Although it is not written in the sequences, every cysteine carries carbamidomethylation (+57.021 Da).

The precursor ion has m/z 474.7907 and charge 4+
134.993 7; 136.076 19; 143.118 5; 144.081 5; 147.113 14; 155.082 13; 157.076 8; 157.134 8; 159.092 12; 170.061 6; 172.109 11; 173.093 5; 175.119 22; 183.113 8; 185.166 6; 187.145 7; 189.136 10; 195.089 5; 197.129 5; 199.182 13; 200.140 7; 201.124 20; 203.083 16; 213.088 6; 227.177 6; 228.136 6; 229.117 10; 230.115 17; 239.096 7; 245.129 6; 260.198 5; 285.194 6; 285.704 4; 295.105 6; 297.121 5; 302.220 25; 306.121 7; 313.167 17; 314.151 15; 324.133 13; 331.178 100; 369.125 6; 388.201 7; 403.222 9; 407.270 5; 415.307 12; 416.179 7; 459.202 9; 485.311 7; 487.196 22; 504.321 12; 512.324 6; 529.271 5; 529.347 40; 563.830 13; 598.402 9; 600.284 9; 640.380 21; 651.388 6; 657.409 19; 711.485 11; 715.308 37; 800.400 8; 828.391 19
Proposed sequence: KKDIIITQADIQNLIR(me)
Confidence: highly likely, 90%
Modified residues: methylation on R16 | Chemical formula: C84H150N24O25 | Precursor error: +7.0 ppm | Cleavages seen: 9 of 15 | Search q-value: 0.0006 | Source protein: Conserved hypothetical iron sulfur / metal binding protein part of the CODH/ACS complex (KsCSTR_09710, Q1PYX4) | Location: 502-517 | Species: Kuenenia stuttgartiensis | Observed mass: 1895.134 Da | Order taken from the database: K1-I4, T7-D10
Annotated peaks: 529.347 (y4), 302.220 (y2), 640.380 (y5-NH3), 657.409 (y5), 563.830 (b10²⁺), 415.307 (y3), 172.109 (y1-NH3), 711.485 (b6), 189.136 (y1), 598.402 (b5), 485.311 (b4), 200.140 (b5³⁺), 416.179 (internal-TQAD), 285.194 (y2-NH3), 512.324 (y4-NH3)

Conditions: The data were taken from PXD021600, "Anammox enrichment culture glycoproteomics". Species in the dataset: Candidatus Kuenenia stuttgartensis and Candidatus Brocadia sapporoensis. Recorded for this sample: material: enrichment culture biomass. Proteins were subjected to digestion with trypsin. Measured on Q Exactive (HCD).